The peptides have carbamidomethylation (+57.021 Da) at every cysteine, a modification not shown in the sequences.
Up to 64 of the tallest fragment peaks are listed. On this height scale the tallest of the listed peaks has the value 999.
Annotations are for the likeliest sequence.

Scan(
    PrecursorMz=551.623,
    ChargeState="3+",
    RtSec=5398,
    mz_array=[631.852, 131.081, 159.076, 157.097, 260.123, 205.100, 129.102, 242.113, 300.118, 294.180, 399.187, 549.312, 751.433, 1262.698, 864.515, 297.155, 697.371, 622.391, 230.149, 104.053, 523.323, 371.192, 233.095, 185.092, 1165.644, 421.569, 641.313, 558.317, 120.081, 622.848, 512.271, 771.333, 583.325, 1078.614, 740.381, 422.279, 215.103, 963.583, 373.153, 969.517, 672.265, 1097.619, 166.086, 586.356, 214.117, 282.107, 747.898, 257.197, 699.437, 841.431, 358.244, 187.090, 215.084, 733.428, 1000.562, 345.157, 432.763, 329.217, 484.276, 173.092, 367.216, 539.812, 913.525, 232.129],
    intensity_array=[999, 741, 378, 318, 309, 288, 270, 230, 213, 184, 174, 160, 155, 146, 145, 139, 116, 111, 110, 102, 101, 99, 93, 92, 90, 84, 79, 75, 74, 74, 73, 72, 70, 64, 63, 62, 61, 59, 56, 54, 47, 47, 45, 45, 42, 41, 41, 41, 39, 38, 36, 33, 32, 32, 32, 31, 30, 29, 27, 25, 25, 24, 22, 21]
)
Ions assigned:
* 166.086 = y1
* 294.180 = y2
* 422.279 = y3
* 523.323 = y4
* 622.391 = y5
* 751.433 = y6
* 864.515 = y7
* 432.763 = y7++
* 963.583 = y8
* 1078.614 = y9
* 539.812 = y9++
* 1165.644 = y10
* 583.325 = y10++
* 1262.698 = y11
* 631.852 = y11++
* 697.371 = y12++
* 747.898 = y13++
* 159.076 = b2
* 260.123 = b3
* 733.428 = y6-H2O
* 367.216 = y6-H2O++
* 622.848 = y11-H2O++
* 242.113 = b3-H2O
* 373.153 = b4-H2O
* 672.265 = b7-H2O
* 771.333 = b8-H2O
* 131.081 = a2
* 232.129 = a3
* 157.097 = int. PS-CO
* 173.092 = int. AT
* 185.092 = int. PS
* 205.100 = int. TM-CO
* 215.084 = int. TM-H2O
* 215.103 = int. DV
* 230.149 = int. TK
* 233.095 = int. TM
* 257.197 = int. KK
* 282.107 = int. PSD-H2O
* 300.118 = int. PSD
* 329.217 = int. VTK
* 358.244 = int. TKK
* 399.187 = int. PSDV
* 512.271 = int. PSDVL
* 641.313 = int. PSDVLE
* 104.053 = imm. M
* 120.081 = imm. F
Best hit: SATMPSDVLEVTKKF
Est. probability: 99%
Mods: none; Calculated mass: 1651.8491 Da; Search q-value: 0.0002; Protein: Eukaryotic initiation factor 4A-I (EIF4A1, P60842); Residues: 213-227; Taxon: Homo sapiens; Measured neutral mass: 1651.847 Da; Order not shown by the fragments: S1-A2

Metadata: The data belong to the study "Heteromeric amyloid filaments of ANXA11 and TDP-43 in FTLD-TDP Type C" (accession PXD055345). Taxon: Homo sapiens. Sample details: material: prefrontal cortex, sarkosyl-insoluble filament extract; clinical group: FTLD-TDP type C; extract: sarkosyl-insoluble, chymotrypsin digest; fraction: 1. Proteins were subjected to digestion with chymotrypsin. Spectra from Q Exactive Plus, fragmentation method HCD.